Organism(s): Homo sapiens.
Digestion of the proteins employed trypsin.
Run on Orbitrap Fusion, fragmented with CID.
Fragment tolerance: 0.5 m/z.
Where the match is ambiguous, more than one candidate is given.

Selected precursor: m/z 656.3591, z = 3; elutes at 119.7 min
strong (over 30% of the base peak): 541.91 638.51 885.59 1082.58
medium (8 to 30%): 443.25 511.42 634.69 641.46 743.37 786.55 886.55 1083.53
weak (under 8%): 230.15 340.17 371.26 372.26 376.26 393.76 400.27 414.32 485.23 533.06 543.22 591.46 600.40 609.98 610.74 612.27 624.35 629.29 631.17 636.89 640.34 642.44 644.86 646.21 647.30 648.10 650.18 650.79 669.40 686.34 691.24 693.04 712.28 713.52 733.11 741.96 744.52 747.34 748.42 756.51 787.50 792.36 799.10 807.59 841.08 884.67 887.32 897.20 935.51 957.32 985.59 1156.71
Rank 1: [TMT6plex]-LGSLWVPGGQGGSGNPVR
Match probability: 99%
Other possibilities: none found
Modifications: a TMT 6/10/11-plex tag on the N-terminus | Cleavages seen: 11 of 17 | Source protein: Antigen peptide transporter 1 (TAP1, Q03518) | Neutral mass: 1966.055 Da | Order taken from the database: L1-G2, S3-L4, G8-Q10, P16-R18
Peaks accounted for:
* 371.26 = y3
* 400.27 = b2
* 443.25 = b6 2+
* 485.23 = y4
* 541.91 = y12 2+
* 591.46 = y13 2+
* 600.40 = b4
* 629.29 = y6
* 641.46 = b11 2+
* 669.40 = y7-NH3
* 686.34 = y7
* 713.52 = b13 2+
* 741.96 = b14 2+
* 743.37 = y8
* 744.52 = y8 13C
* 786.55 = b5
* 787.50 = b5 13C
* 885.59 = b6
* 886.55 = b6 13C
* 985.59 = y11
* 1082.58 = y12
* 1083.53 = y12 13C